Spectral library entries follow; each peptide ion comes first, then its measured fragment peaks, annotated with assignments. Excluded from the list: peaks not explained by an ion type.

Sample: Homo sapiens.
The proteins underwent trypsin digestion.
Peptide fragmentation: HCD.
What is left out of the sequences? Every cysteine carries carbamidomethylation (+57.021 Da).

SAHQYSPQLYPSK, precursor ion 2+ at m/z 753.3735
(110.072 58) = imm. H
(129.102 44) = y1-H2O
(130.086 27) = y1-NH3
(136.076 20) = imm. Y
(147.113 56) = y1
(157.097 7) = int(SP-CO)
(185.092 7) = int(SP)
(226.119 11) = int(PQ)
(234.145 19) = y2
(266.125 22) = int(HQ)
(278.125 22) = b3-H2O
(296.135 40) = b3
(313.188 6) = y3-H2O
(331.198 100) = y3
(339.203 8) = int(PQL)
(424.195 26) = b4
(494.263 25) = y4
(587.256 18) = b5
(656.276 10) = b6-H2O
(832.461 15) = y7
(899.400 12) = b8
(919.489 16) = y8
(1012.487 15) = b9
(1082.550 21) = y9
(1175.544 13) = b10
(1193.574 7) = y10-NH3
(1210.611 15) = y10
Conf.: high

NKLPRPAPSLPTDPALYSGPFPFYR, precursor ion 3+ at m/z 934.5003
(136.076 4) = imm. Y
(169.097 17) = int(PA)
(226.119 14) = b2-NH3
(243.146 19) = b2
(282.182 13) = int(PAL)
(284.125 9) = int(DPA)
(296.124 14) = int(PTD-H2O)
(314.135 37) = int(PTD)
(338.185 4) = y2
(338.219 11) = b3-H2O
(356.230 26) = b3
(481.283 8) = b9++
(482.226 9) = int(PTDPA)
(532.277 4) = int(PALYS)
(537.824 19) = b10++
(582.306 35) = y4
(586.351 5) = b11++
(595.309 11) = int(PTDPAL)
(611.306 7) = int(PSLPTD)
(685.387 9) = b13-H2O++
(685.883 10) = b13-NH3++
(694.391 52) = b13++
(707.864 33) = y12++
(742.915 9) = b14++
(743.416 9) = b14++ isotope
(769.427 9) = b15-H2O++
(769.926 11) = b15-NH3++
(777.471 10) = b7
(778.435 40) = b15++
(826.426 46) = y6
(834.979 39) = b16++
(835.477 44) = b16++ isotope
(864.427 18) = y15++
(883.448 84) = y7
(916.506 25) = b17++
(943.545 11) = b9-H2O
(960.022 10) = b18++
(961.559 9) = b9
(970.480 100) = y8
(1046.650 26) = a10
(1074.646 66) = b10
(1133.546 99) = y9
(1223.634 19) = y22++
(1246.627 37) = y10
(1280.176 7) = y23++
(1280.685 17) = y23++ isotope
(1387.771 36) = b13
(1414.723 46) = y12
Conf.: high

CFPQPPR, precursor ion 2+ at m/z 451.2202
(101.071 3) = imm. Q
(112.087 1) = imm. R-NH3
(120.081 18) = imm. F
(133.043 16) = a1
(158.093 2) = y1-NH3
(175.119 17) = y1
(198.124 7) = int(PQ-CO)
(226.119 16) = int(PQ)
(255.144 4) = y2-NH3
(272.172 3) = y2
(280.112 78) = a2
(289.158 3) = y5-NH3++
(297.672 10) = y5++
(308.107 4) = b2
(351.215 2) = y3-H2O
(352.198 19) = y3-NH3
(369.225 43) = y3
(420.225 1) = int(PQPP)
(480.259 3) = y4-NH3
(497.283 7) = y4
(594.336 100) = y5
(741.404 3) = y6
Conf.: high